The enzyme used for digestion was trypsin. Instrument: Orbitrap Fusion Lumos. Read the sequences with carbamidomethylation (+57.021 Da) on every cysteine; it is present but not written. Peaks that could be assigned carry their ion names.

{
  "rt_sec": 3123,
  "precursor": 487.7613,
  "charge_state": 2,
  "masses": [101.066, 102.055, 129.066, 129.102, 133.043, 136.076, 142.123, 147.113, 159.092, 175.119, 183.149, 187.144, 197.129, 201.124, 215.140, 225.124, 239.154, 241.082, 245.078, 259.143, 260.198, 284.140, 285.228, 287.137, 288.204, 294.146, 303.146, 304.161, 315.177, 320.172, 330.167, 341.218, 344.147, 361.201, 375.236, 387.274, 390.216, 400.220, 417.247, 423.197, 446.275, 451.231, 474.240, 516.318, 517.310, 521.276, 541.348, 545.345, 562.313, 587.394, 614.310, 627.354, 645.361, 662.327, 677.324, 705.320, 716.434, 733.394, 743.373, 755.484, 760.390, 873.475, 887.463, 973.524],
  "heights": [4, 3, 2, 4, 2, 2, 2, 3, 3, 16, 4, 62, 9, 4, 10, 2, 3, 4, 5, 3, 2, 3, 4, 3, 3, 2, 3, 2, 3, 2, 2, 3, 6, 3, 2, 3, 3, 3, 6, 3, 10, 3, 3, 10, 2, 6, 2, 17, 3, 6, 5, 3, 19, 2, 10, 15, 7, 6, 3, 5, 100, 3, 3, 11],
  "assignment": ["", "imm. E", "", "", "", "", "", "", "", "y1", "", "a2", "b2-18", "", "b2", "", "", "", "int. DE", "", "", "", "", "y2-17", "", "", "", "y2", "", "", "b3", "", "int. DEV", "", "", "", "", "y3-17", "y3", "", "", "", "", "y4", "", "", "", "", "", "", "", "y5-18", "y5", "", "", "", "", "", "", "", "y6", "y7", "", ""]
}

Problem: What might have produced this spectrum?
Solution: TIDEVIER
Chance of being right: 99%
Other contenders: n/a
Probably mixed in: YRPQCPIVAVTR (3+), giving b2 at 320.172 | y3 at 375.236 | y4 at 446.275 | y5 at 545.345 | b5 at 705.320 | y7 at 755.484